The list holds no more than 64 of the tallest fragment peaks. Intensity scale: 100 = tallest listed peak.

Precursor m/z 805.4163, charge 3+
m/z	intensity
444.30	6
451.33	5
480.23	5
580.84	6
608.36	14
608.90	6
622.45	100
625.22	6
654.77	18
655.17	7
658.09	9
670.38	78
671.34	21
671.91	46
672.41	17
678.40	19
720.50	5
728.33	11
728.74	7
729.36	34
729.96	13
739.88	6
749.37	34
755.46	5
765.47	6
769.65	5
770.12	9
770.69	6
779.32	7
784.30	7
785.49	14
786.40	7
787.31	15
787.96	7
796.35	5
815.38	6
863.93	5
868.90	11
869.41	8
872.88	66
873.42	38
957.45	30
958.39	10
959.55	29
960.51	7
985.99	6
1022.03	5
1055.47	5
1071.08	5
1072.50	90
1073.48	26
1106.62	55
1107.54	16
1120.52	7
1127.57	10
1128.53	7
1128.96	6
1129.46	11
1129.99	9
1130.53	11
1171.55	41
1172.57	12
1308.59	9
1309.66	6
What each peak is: 444.30 = y4, 622.45 = b8^2, 654.77 = y12^2, 670.38 = y6, 671.34 = y6+i, 671.91 = b9^2, 678.40 = b3, 728.33 = y13^2, 729.36 = b10^2, 749.37 = b4, 785.49 = y7, 786.40 = y7+i, 815.38 = b12^2, 863.93 = b13-H2O^2, 868.90 = y16^2, 872.88 = b13^2, 957.45 = y9, 958.39 = y9+i, 959.55 = b6, 960.51 = b6+i, 985.99 = b15^2, 1055.47 = y10-NH3, 1071.08 = b17^2, 1072.50 = y10, 1073.48 = y10+i, 1106.62 = b7, 1107.54 = b7+i, 1120.52 = b18^2, 1171.55 = y11, 1172.57 = y11+i, 1308.59 = y12, 1309.66 = y12+i
Candidate peptides: {"(tmtpro)-MIEAPIFHVN(deam)GDDPEAVVR": 0.99}
Molecular formula: C101[13C]7H169N25[15N]2O33S
Monoisotopic mass: 2413.2272 Da
Precursor mass error: -0.1 ppm
Explained intensity: 75%
Backbone bonds with an ion: 12 of 18
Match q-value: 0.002
Residues whose order the peaks leave open: M1-E3, P5-I6, G11-D12, P14-E15, A16-V17

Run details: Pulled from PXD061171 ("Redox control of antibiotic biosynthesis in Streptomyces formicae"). Source species: Streptomyces formicae. Sample details: material: whole-cell biomass; medium: SFM agar; time: 5 days growth. Enzyme used for proteolysis: trypsin. These are CID spectra acquired on Orbitrap Eclipse. Fragment tolerance: 0.5 m/z.